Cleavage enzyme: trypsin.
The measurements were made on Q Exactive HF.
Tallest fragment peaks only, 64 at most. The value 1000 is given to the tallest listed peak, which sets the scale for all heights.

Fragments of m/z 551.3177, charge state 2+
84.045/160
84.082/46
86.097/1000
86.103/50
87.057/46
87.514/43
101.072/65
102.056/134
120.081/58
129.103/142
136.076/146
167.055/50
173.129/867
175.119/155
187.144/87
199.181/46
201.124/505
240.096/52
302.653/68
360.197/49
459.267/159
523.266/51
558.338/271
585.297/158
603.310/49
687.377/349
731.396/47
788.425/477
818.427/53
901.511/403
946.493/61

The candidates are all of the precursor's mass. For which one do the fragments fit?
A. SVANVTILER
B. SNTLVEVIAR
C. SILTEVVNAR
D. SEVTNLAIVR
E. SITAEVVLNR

C: SILTEVVNAR. b and y ion matches: 1 for A, 1 for B, 8 for C, 1 for D and 3 for E.

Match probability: 0.99
What each peak is:
m/z 84.05: Imm-E-H2O
m/z 86.10: Imm-L/I
m/z 87.06: Imm-N
m/z 102.06: Imm-E
m/z 173.13: a2
m/z 175.12: y1
m/z 201.12: b2
m/z 360.20: y3
m/z 459.27: y4
m/z 558.34: y5
m/z 687.38: y6
m/z 788.43: y7
m/z 901.51: y8